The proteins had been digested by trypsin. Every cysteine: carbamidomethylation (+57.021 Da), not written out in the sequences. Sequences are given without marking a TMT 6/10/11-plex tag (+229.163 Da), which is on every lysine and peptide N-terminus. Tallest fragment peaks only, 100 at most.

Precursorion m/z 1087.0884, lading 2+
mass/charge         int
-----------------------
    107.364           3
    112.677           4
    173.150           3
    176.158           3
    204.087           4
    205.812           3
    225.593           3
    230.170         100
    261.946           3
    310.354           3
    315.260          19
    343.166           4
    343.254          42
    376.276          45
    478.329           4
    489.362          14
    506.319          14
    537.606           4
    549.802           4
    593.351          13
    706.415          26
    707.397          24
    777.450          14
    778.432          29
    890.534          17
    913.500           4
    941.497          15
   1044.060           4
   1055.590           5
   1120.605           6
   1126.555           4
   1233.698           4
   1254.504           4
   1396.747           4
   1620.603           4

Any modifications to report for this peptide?
The answer is no.

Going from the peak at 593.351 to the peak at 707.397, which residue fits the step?
The residue mass of asparagine (N) is 114.043, which matches the gap of 114.046.

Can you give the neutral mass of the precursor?
That works out to 2172.162 Da: (m/z − 1.00728) × 2.

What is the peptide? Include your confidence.
LYSNAYLNDLAGCIK
Est. probability: 99%

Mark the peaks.
intact tag (230.170) | a1 (315.260) | b1 (343.254) | y1 (376.276) | a2 (478.329) | y2 (489.362) | b2 (506.319) | b3 (593.351) | y4 (706.415) | b4 (707.397) | y5 (777.450) | b5 (778.432) | y6 (890.534) | a6 (913.500) | b6 (941.497) | b10 (1396.747)

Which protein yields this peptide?
Aldehyde dehydrogenase 1A1 (ALDH1A1, P00352), residues 114 to 128.

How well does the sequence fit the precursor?
Error -1.5 ppm vs. calculated m/z 1087.0900.

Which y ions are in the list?
y1, y2, y4, y5 and y6.

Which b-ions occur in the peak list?
b1, b2, b3, b4, b5, b6 and b10.